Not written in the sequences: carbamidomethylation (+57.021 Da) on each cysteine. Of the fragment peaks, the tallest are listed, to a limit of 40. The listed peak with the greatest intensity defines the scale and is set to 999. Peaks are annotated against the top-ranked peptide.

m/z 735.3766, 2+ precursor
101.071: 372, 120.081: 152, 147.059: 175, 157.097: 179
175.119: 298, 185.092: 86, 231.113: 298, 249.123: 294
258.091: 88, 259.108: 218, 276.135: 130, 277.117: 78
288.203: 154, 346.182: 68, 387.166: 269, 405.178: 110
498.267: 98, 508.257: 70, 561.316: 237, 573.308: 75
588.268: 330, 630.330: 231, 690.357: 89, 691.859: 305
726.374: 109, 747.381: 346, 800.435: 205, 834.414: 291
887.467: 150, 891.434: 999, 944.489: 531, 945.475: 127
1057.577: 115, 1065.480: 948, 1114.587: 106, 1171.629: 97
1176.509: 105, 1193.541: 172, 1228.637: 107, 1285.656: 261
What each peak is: 157.097 [a2+] | 175.119 [y1+] | 185.092 [b2+] | 346.182 [y4+] | 573.308 [y7+] | 630.330 [y8+] | 691.859 [y18++] | 726.374 [p-H2O++] | 800.435 [y10+] | 887.467 [y11+] | 944.489 [y12+] | 1057.577 [y13+] | 1114.587 [y14+] | 1228.637 [y16+] | 1285.656 [y17+]
Assignment: SPGGGGLGSGLGGGLGGGR, 0.99
Mods: none
Molecular formula: C59H100N22O22
Monoisotopic mass: 1468.7383 Da
Precursor mass error: +0.3 ppm
Explained intensity: 31%
Measured neutral mass: 1468.739 Da

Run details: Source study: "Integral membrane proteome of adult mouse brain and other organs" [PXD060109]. Organism of origin: Mus musculus. Sample conditions: genotype: wild type; material: kidney; extract: integral membrane fraction (carbonate-extracted); time: adult. Proteolysis: trypsin.